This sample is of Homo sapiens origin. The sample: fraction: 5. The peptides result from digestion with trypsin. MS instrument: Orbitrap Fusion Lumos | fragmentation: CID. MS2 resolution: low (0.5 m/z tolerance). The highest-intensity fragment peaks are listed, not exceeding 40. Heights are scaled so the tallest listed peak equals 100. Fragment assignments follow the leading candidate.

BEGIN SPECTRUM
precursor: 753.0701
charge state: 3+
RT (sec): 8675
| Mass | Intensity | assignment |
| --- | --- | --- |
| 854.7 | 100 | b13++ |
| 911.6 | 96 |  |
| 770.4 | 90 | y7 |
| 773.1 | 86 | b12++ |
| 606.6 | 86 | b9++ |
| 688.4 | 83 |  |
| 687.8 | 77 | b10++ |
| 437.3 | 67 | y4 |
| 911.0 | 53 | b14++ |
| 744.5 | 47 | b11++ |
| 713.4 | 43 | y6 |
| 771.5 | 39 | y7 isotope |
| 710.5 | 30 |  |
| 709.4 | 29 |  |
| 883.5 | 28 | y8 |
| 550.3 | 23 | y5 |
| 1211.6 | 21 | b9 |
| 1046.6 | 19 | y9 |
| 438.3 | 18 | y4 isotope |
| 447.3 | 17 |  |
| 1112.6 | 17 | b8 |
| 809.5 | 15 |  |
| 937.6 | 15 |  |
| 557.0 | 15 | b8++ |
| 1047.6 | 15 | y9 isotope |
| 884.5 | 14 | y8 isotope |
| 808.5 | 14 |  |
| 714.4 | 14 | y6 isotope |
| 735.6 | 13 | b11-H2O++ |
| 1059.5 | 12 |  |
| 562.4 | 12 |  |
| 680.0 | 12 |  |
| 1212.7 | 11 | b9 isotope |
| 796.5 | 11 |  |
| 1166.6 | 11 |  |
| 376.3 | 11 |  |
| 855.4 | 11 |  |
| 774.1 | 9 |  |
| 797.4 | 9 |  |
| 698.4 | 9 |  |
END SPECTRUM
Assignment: [TMT6plex]-IPELGEEDVYIGYLPLAH, probable
Elemental formula: C103[13C]4H162N21[15N]O31 | Precursor mass error: +0.2 ppm | Share of listed intensity explained: 69% | Bond coverage: 7 of 17 | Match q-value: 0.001 | Cleavage: one end was not made by the enzyme